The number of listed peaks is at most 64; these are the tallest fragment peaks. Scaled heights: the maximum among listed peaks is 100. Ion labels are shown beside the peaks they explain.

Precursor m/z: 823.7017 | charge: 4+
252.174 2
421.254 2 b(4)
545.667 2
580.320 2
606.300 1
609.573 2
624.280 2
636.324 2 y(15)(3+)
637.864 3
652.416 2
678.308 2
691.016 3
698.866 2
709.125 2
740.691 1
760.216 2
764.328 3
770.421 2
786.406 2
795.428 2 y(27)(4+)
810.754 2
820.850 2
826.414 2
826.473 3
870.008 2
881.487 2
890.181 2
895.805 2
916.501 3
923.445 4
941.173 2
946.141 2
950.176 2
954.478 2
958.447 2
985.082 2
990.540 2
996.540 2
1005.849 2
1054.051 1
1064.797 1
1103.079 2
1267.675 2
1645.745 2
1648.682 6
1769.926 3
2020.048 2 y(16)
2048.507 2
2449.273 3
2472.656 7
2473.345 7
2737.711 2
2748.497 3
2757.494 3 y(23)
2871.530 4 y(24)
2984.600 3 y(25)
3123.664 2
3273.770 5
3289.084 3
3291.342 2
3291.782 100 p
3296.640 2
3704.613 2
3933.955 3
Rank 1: LGHLNKPSIQALIHGLNRHYYSITINYR 0.60

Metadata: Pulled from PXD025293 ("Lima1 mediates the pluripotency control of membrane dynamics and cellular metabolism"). The sample under study is from Mus musculus. Recorded for this sample: treatment: proximity-dependent biotinylation of Lima1 interactors; extract: anti-biotin antibody enrichment of biotinylated peptides. The enzyme used for digestion was trypsin. The measurements were made on timsTOF Pro. Note that fragments of known charge are reported as if singly charged.